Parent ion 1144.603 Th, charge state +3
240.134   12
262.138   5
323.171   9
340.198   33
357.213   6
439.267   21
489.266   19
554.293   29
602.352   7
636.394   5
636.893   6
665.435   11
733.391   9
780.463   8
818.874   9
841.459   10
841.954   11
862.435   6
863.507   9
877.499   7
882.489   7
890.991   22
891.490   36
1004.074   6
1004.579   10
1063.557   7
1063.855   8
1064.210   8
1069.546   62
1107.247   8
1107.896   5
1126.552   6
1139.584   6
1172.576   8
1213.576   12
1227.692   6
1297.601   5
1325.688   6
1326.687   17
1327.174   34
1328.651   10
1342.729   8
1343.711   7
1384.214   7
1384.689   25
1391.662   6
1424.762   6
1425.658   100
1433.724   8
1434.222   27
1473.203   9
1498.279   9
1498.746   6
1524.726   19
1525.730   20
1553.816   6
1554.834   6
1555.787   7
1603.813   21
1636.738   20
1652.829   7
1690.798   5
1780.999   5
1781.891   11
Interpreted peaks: 262.138 [y(2)]; 489.266 [y(5)]; 602.352 [y(6)]; 733.391 [y(7)]; 862.435 [y(8)]; 1126.552 [y(10)]; 1213.576 [y(11)]; 1425.658 [y(13)]; 1524.726 [y(14)]; 1652.829 [y(15)]; 1781.891 [y(16)]; 1326.687 [y(24)++]; 1433.724 [y(26)++]; 665.435 [b(6)]; 780.463 [b(7)]; 439.267 [b(8)++]; 1004.074 [b(18)++]; 357.213 [y(3)-H2O]; 636.394 [b(12)-H2O++]; 636.893 [b(12)-NH3++]; 340.198 [PNK internal]; 554.293 [PNKVD internal]; 1004.579 [b(18)++ M+1]; 1525.730 [y(14) M+1]
Top candidate: ILPNKVDPLVSLMMVEKVPDSTYEMIGGLDK
Chance of being right: 0.99
Other contenders: none found
Monoisotopic mass: 3430.7802 Da | Intensity explained: 44% | Cleavages seen: 15 of 30 | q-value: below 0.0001 | Neutral mass: 3430.787 Da | Order taken from the database: I1-K5, L9-V15, P19-D20, T22-Y23, G27-L29, D30-K31

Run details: The study's record names Homo sapiens and Mus musculus. Cleaved with trypsin. MS instrument: Q Exactive.